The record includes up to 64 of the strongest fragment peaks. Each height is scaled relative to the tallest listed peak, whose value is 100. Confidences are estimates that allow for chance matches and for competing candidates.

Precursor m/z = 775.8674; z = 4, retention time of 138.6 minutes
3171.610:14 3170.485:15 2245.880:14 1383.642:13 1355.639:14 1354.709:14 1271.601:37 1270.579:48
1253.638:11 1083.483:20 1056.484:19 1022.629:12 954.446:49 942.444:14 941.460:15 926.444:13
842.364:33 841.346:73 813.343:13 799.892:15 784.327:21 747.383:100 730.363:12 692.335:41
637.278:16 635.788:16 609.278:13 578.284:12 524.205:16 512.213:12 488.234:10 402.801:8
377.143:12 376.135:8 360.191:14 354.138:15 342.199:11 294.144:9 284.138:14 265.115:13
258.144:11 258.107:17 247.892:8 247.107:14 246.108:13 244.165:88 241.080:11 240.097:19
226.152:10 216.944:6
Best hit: DTHPWFGIEQEYTLLDVDGHPYGWPK
ID confidence: probable
Formula: C146H198N34O42 | Theoretical neutral mass: 3099.4403 Da | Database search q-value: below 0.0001 | Precursor neutral mass: 3099.440 Da | Residues the ladder does not order: D1-H3, P4-W5, G7-I8, Q10-L14, G19-H20, P21-W24, P25-K26
Assigned peaks:
226.15 y2-H2O+
240.10 internal-EQ-H2O
244.17 y2+
247.11 internal-YT-H2O
258.11 internal-EQ
265.12 internal-YT
284.14 internal-PW
342.20 internal-LLD
354.14 b3+
578.28 y10++
609.28 a5+
635.79 y11++
637.28 b5+
692.34 y12++
730.36 y6-NH3+
747.38 y6+
784.33 b6+
926.44 a8+
941.46 y8+
954.45 b8+
1056.48 y9+
1083.48 b9+
1270.58 y11+
1383.64 y12+

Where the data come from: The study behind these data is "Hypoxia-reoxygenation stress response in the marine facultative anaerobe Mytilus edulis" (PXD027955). The sample was prepared from Mytilus edulis. The sample: material: digestive gland mitochondria; extract: phosphoprotein enrichment; treatment: hypoxia-reoxygenation (10 min anoxia, 15 min reoxygenation). Peptides were generated by digestion with trypsin. Which instrument? Q Exactive.